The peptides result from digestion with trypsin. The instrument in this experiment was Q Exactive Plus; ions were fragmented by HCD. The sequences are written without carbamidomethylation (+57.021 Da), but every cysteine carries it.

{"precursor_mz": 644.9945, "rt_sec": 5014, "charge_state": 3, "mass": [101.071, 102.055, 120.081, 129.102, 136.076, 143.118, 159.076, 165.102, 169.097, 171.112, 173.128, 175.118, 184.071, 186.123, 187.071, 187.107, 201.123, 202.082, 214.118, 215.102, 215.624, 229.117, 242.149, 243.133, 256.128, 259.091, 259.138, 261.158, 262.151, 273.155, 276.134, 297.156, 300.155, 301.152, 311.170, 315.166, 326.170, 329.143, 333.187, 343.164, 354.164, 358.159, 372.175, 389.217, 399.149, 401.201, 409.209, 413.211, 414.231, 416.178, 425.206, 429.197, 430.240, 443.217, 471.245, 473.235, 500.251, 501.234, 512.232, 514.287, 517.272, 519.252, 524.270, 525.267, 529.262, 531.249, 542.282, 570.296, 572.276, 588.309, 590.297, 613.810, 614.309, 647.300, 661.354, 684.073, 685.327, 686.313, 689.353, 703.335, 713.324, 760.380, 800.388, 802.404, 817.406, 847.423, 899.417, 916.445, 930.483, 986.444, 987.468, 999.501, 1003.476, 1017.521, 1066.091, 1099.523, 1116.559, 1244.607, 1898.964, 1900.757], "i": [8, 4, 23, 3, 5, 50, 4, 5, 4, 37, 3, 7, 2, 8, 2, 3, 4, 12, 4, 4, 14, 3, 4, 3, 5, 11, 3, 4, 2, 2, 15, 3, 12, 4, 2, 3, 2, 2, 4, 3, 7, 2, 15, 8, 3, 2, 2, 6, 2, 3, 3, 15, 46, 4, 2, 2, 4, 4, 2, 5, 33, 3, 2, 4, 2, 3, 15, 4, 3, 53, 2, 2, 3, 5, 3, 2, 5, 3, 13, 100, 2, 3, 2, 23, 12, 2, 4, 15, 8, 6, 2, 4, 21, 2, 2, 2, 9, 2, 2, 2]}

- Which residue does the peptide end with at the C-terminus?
  That is arginine (R).

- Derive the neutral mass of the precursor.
  Taking the proton mass 1.00728 off the m/z and then multiplying by 3 gives 1931.962 Da.

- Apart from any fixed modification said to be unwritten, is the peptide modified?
  No reportable modification.

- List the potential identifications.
  1. AVEELFQLSNVDASPASR | 99%

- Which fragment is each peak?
  175.118 (y1) | 262.151 (y2) | 333.187 (y3) | 430.240 (y4) | 215.624 (y4(2+)) | 517.272 (y5) | 259.138 (y5(2+)) | 588.309 (y6) | 703.335 (y7) | 802.404 (y8) | 916.445 (y9) | 1003.476 (y10) | 1116.559 (y11) | 171.112 (b2) | 300.155 (b3) | 429.197 (b4) | 542.282 (b5) | 689.353 (b6) | 817.406 (b7) | 930.483 (b8) | 1017.521 (b9) | 413.211 (y4-NH3) | 570.296 (y6-H2O) | 685.327 (y7-H2O) | 686.313 (y7-NH3) | 343.164 (y7-H2O(2+)) | 899.417 (y9-NH3) | 986.444 (y10-NH3) | 613.810 (y12-H2O(2+)) | 524.270 (b5-H2O) | 143.118 (a2) | 401.201 (a4) | 514.287 (a5) | 661.354 (a6) | 159.076 (internal AS) | 169.097 (internal PA) | 173.128 (internal LS-CO) | 184.071 (internal SN-H2O) | 186.123 (internal NV-CO) | 187.071 (internal DA) | 187.107 (internal VD-CO) | 201.123 (internal LS) | 202.082 (internal SN) | 214.118 (internal NV) | 215.102 (internal VD) | 229.117 (internal VE) | 242.149 (internal QL) | 243.133 (internal EL) | 256.128 (internal ASP) | 259.091 (internal EE) | 261.158 (internal LF) | 276.134 (internal FQ) | 297.156 (internal LSN-H2O) | 301.152 (internal SNV) | 315.166 (internal LSN) | 329.143 (internal NVD) | 354.164 (internal EEL-H2O) | 358.159 (internal VEE) | 372.175 (internal EEL) | 389.217 (internal LFQ) | 414.231 (internal LSNV) | 416.178 (internal SNVD) | 471.245 (internal VEEL) | 101.071 (Imm-Q) | 102.055 (Imm-E) | 120.081 (Imm-F) | 614.309 (y12-H2O(2+) 13C)

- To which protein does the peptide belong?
  Kinesin motor domain-containing protein (AXG93_3242s1210, A0A176WHD9), residues 274 to 291 (other genes whose proteins hold it: 1).

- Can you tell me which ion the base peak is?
  m/z 703.335 is labelled y7, which refers to the last 7 residues (DASPASR), charge 1+.

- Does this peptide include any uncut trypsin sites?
  Count: 0.

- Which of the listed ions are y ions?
  y1, y2, y3, y4, y5, y6, y7, y8, y9, y10 and y11.